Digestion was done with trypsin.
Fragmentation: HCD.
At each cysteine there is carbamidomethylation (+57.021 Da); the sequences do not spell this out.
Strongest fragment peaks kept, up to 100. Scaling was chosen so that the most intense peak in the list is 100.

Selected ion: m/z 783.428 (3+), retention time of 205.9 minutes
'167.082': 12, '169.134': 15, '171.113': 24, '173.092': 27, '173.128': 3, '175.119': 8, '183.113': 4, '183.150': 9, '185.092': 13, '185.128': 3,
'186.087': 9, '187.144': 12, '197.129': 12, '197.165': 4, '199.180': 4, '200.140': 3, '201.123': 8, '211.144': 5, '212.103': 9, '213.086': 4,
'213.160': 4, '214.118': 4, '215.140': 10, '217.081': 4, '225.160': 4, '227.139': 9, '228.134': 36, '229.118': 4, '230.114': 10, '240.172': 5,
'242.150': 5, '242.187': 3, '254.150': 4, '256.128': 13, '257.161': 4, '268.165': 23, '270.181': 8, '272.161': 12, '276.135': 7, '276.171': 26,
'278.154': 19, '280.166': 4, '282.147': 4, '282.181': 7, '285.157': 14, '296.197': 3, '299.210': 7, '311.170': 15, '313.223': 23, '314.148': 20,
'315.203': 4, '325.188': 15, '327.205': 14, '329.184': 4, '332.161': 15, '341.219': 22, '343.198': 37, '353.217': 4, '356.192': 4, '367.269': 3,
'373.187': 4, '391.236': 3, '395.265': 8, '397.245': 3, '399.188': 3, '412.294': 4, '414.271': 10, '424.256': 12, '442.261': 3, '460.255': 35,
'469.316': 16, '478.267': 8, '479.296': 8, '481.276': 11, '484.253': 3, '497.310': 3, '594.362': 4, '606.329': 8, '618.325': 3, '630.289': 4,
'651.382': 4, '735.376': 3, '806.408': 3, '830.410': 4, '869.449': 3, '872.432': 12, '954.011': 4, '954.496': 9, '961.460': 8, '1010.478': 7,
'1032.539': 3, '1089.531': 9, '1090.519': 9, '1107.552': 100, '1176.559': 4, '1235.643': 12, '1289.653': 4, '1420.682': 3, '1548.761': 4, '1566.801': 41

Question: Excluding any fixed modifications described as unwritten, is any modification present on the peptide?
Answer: No, there is none to report.

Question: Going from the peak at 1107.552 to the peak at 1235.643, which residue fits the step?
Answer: The spacing of 128.091 matches lysine (K), whose residue mass is 128.095.

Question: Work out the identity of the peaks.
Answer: {"b2": 173.092, "internal GVG": 214.118, "internal GLG": 228.134, "internal TIG-H2O": 254.150, "b3-H2O": 268.165, "internal IGV": 270.181, "internal TIG": 272.161, "internal GFA": 276.135, "y2": 278.154, "internal QSL-H2O": 311.170, "internal PSF-H2O": 314.148, "a4": 315.203, "b4-H2O": 325.188, "internal IGVG": 327.205, "internal QSL": 329.184, "internal PSF": 332.161, "internal GLGL": 341.219, "b4": 343.198, "internal PGFA": 373.187, "y3": 391.236, "a5": 414.271, "b5-H2O": 424.256, "b5": 442.261, "y4-H2O": 460.255, "y4": 478.267, "b6-H2O": 481.276, "b7-H2O": 594.362, "y5": 606.329, "y11++": 618.325, "internal PGFAEQ": 630.289, "b8-H2O": 651.382, "y6": 735.376, "y7": 806.408, "y18++": 954.011, "y10-H2O": 1089.531, "y10-NH3": 1090.519, "y10": 1107.552, "y11": 1235.643, "y14": 1566.801}

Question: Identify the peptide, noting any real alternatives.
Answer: ATIGVGLGLPSFKPGFAEQSLMK
Estimated probability: 98%

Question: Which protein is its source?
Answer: OTU domain-containing protein 5 (OTUD5, Q96G74), residues 344 to 366.

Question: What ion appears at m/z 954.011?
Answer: That's y18++ at m/z 954.011, in other words the last 18 residues (GLGLPSFKPGFAEQSLMK), charge 2+.

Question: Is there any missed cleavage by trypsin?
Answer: Zero missed sites.